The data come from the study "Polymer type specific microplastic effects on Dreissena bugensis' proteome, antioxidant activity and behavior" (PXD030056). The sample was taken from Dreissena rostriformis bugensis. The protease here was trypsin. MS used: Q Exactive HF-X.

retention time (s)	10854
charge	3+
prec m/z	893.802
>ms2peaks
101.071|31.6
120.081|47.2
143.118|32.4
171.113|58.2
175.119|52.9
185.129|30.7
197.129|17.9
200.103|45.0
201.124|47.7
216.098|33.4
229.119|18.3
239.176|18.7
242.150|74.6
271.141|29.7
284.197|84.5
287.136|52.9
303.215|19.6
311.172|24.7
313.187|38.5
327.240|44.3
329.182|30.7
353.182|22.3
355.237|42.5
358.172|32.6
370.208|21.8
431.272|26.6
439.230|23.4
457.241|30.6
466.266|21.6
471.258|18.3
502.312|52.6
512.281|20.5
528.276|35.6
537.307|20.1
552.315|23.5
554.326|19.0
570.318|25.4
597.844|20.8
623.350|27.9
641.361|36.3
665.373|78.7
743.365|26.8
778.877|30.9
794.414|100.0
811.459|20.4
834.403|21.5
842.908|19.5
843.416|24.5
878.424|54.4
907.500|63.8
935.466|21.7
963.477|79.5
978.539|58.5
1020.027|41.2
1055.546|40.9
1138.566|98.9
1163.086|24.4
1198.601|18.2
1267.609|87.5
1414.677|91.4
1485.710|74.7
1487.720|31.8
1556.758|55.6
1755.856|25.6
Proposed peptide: IGIASQALGIAQAAFEC[Carbamidomethyl]AIEYAQKR
Confidence: confident
Alternatives: none
PTMs: carbamidomethylation on C17
Matched intensity: 84%
Cleavages seen: 22 of 24
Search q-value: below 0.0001
Source protein: Short-chain specific acyl-CoA dehydrogenase, mitochondrial (DPMN_033974, A0A9D4M6N7)
Observed mass: 2678.384 Da
Annotated peaks: {"101.071": "imm. Q", "120.081": "imm. F", "143.118": "a2", "171.113": "b2", "175.119": "y1", "185.129": "internal-IA", "200.103": "internal-QA", "216.098": "internal-SQ", "242.150": "internal-GIA", "271.141": "internal-AQA", "284.197": "b3", "287.136": "internal-ASQ", "303.215": "y2", "313.187": "internal-QAL", "327.240": "a4", "329.182": "internal-GIAS", "355.237": "b4", "358.172": "internal-ASQA", "370.208": "internal-QALG", "431.272": "y3", "502.312": "y4", "552.315": "b6-H2O", "570.318": "b6", "623.350": "b7-H2O", "641.361": "b7", "665.373": "y5", "743.365": "y12^2", "778.877": "y13^2", "794.414": "y6", "811.459": "b9", "834.403": "y14-NH3^2", "842.908": "y14^2", "843.416": "y14^2 iso1", "878.424": "y15^2", "907.500": "y7", "963.477": "y17^2", "978.539": "y8", "1020.027": "y18^2", "1055.546": "y19^2", "1138.566": "y9", "1163.086": "y21^2", "1198.601": "y22^2", "1267.609": "y10", "1414.677": "y11", "1485.710": "y12", "1556.758": "y13", "1755.856": "y15"}